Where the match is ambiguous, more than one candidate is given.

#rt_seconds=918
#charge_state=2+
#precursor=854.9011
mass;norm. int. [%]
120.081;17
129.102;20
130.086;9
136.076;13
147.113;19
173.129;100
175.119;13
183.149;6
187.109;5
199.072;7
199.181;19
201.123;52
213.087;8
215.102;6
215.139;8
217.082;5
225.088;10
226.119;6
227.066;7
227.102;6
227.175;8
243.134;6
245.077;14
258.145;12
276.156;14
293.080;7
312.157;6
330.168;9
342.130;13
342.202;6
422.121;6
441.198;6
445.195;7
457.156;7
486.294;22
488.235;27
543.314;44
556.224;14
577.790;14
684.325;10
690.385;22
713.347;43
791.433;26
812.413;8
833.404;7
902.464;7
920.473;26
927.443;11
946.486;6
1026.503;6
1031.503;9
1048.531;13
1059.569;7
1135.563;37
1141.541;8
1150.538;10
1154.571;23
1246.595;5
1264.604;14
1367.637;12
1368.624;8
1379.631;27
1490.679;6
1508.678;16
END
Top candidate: SLEDESQETFGPLEK
Reliability: 99%
PTMs: none | Chemical formula: C73H113N17O30 | Mass error: +2.2 ppm | Share of listed intensity explained: 64% | Bonds covered: 12 of 14 | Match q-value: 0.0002 | Observed mass: 1707.788 Da
Marked peaks: 120.081 = imm. F, 129.102 = y1-H2O, 130.086 = y1-NH3, 147.113 = y1, 173.129 = a2, 199.072 = int(ES-H2O), 201.123 = b2, 215.139 = int(LE-CO), 217.082 = int(ES), 227.066 = int(ED-H2O), 243.134 = int(LE), 245.077 = int(ED), 258.145 = y2-H2O, 276.156 = y2, 312.157 = b3-H2O, 330.168 = b3, 445.195 = b4, 486.294 = y4, 543.314 = y5, 556.224 = b5-H2O, 690.385 = y6, 791.433 = y7, 902.464 = y8-H2O, 920.473 = y8, 1031.503 = y9-NH3, 1048.531 = y9, 1135.563 = y10, 1246.595 = y11-H2O, 1264.604 = y11, 1379.631 = y12, 1490.679 = y13-H2O, 1508.678 = y13

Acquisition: Digestion: trypsin. MS2 fragmentation method: HCD.